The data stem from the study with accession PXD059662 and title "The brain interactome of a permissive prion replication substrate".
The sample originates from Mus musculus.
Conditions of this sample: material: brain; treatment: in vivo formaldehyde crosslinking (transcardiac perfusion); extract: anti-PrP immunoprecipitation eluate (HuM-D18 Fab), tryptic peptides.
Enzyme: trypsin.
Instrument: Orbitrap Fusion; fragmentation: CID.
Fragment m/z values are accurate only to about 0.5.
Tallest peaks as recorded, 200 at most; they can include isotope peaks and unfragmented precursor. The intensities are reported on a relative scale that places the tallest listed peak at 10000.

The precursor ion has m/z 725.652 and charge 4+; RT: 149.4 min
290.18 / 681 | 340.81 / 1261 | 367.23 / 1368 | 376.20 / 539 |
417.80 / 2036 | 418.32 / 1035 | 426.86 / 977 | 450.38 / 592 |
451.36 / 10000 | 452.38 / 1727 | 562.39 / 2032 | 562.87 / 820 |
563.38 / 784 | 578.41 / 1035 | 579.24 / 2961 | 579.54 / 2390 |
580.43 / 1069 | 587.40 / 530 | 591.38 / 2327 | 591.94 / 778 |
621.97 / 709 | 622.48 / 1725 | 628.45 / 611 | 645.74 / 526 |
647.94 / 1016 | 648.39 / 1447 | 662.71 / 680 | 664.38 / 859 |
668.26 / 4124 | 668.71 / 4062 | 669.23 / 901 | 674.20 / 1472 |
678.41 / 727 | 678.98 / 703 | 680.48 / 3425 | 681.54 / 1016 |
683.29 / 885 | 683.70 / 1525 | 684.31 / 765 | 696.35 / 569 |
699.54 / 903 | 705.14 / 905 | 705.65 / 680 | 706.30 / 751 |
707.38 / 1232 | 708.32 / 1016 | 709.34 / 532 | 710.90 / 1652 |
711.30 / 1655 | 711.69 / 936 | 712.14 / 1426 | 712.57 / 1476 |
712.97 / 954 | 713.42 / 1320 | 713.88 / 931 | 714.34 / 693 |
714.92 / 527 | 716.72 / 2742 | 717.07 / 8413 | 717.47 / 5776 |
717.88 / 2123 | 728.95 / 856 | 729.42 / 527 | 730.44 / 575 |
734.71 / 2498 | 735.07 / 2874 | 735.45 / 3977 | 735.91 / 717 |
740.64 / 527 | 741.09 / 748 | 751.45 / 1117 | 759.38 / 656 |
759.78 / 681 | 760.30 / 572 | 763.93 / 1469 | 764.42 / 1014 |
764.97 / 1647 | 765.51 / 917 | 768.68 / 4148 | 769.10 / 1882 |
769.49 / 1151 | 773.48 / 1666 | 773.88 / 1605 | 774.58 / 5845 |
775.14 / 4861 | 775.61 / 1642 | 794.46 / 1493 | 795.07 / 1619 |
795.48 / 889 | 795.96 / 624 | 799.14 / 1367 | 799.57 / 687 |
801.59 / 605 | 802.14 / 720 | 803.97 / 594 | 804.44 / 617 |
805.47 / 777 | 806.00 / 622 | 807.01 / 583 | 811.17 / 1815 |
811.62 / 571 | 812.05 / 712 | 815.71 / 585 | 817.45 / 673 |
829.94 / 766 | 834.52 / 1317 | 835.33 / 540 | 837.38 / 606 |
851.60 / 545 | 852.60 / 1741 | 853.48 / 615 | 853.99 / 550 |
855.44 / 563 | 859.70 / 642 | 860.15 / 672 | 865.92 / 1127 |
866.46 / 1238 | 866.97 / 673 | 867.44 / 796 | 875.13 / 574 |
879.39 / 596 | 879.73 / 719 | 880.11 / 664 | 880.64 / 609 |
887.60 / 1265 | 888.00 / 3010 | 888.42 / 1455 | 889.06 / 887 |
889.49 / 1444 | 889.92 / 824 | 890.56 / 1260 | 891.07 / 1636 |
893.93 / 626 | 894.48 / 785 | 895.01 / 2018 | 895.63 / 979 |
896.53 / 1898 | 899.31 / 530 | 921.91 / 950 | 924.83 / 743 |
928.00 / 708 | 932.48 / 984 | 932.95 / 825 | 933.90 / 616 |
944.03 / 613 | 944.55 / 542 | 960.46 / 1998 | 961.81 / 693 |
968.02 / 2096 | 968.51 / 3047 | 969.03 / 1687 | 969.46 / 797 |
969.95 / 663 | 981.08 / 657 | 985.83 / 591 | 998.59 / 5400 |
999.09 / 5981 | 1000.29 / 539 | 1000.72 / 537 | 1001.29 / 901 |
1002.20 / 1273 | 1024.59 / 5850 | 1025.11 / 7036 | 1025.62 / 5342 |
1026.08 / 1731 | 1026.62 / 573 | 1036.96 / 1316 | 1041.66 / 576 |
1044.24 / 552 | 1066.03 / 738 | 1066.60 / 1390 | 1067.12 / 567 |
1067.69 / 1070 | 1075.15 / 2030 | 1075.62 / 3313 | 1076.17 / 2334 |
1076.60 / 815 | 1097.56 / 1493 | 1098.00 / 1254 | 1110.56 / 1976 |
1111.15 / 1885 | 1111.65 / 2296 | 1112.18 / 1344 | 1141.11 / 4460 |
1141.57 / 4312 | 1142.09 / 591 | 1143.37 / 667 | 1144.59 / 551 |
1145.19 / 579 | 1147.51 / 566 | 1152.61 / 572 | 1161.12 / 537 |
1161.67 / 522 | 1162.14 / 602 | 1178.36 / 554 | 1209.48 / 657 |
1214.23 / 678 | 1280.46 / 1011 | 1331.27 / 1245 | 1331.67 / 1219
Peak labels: 451.36 y1 +K(itraq8), 579.54 y2 +Q, 680.48 y3 +T, 751.45 y4 +A, 852.60 y5 +T, 668.71 y16 3+, 896.53 b8, 562.87 b10 2+ +VE, 591.38 b11 2+ +G, 647.94 b12 2+ +L, 763.93 b14 2+ +MT, 932.48 b17 2+ +TVH, 968.02 b18 2+ +A, 1024.59 b19 2+ +I, 1075.15 b20 2+ +T, 717.47 b20 3+, 1110.56 b21 2+ +A, 562.39 y2-NH3 or b5-NH3, 774.58 y19 3+ or b22 3+, 452.38 y1 13C, 580.43 y2 13C, 681.54 y3 13C, 853.48 y5 13C
Rank 1: VIHDNFGIVEGLMTTVHAITATQK(itraq8) (99%)
Mods: an iTRAQ 8-plex tag on K24 | Matched intensity: 21% | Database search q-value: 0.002 | Precursor neutral mass: 2898.579 Da | Order not fixed by the main ion series: V1-I8, V9-E10, M13-T14, T15-H17